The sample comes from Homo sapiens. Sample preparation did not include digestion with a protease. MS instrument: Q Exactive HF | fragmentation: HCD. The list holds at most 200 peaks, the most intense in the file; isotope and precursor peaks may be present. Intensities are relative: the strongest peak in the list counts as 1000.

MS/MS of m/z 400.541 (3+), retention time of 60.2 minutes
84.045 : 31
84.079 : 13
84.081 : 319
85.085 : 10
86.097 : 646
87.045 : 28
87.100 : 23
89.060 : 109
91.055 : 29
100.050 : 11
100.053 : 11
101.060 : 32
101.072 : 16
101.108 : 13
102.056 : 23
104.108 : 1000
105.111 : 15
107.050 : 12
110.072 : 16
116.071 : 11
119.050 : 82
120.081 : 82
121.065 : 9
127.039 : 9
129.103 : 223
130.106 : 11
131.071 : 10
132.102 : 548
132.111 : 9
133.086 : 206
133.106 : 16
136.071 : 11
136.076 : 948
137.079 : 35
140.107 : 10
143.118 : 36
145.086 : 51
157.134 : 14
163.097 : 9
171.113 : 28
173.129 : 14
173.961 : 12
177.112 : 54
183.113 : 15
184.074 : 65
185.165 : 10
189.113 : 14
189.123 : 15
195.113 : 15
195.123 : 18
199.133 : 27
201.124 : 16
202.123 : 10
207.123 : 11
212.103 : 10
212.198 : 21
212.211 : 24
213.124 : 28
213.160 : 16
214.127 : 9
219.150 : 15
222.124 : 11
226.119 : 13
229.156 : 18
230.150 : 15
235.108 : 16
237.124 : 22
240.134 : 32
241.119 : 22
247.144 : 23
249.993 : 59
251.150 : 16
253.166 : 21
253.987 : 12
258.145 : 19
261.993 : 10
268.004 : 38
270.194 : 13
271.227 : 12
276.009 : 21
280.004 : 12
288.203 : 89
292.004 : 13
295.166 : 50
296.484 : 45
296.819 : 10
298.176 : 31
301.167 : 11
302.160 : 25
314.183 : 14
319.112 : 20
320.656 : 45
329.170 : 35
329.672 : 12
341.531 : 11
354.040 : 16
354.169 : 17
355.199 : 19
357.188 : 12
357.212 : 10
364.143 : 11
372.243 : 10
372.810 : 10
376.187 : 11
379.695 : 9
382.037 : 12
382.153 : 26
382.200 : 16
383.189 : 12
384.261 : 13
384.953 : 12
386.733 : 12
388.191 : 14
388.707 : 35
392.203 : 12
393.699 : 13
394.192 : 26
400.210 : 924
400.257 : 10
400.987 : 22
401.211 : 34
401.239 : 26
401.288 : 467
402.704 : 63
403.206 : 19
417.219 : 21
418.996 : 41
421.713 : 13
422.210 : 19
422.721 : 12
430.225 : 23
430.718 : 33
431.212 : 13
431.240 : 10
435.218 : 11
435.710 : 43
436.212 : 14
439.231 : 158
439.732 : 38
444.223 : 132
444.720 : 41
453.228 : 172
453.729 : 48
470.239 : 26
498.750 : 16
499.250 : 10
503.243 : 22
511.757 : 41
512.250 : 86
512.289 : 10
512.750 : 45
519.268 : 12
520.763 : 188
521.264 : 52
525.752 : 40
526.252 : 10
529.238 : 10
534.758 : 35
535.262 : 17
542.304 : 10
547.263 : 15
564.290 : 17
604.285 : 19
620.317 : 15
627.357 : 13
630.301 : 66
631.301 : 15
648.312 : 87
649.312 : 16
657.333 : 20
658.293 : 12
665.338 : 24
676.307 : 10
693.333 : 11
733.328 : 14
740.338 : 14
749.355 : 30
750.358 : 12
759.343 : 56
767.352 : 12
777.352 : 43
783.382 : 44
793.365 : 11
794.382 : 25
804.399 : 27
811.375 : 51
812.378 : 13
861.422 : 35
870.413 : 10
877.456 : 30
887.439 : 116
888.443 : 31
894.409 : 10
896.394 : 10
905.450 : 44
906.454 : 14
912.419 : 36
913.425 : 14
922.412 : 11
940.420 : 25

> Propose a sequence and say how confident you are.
{"KEAGRDFTYL": "99%"}

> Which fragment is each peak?
y1 132.102; y2 295.166; b2 258.145; b5 542.304; b6 657.333; b6^2 329.170; b7 804.399; b7^2 402.704; b8 905.450; b8^2 453.228; b9^2 534.758; b2-H2O 240.134; b2-NH3 241.119; b2-NH3^2 121.065; b6-NH3^2 320.656; b7-H2O^2 393.699; b7-NH3^2 394.192; b8-H2O 887.439; b8-H2O^2 444.223; b9-H2O^2 525.752; a1 101.108; a2 230.150; a8 877.456; immonium E-H2O 84.045; immonium K-NH3 84.081; immonium L/I 86.097; immonium E 102.056; immonium F 120.081; immonium Y 136.076; immonium K-NH3 iso1 85.085; immonium L/I iso1 87.100; y1 iso1 133.106; immonium Y iso1 137.079; b6^2 iso1 329.672; b7^2 iso1 403.206; b8^2 iso1 453.729; b9-H2O^2 iso1 526.252; b9^2 iso1 535.262; b8-H2O iso1 888.443; b8 iso1 906.454

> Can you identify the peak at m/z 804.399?
The ion b7 gives the peak at m/z 804.399; it corresponds to the first 7 residues (KEAGRDF), charge 1+.

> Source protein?
Mitochondrial import inner membrane translocase subunit Tim21 (TIMM21, Q9BVV7), residues 102 to 111.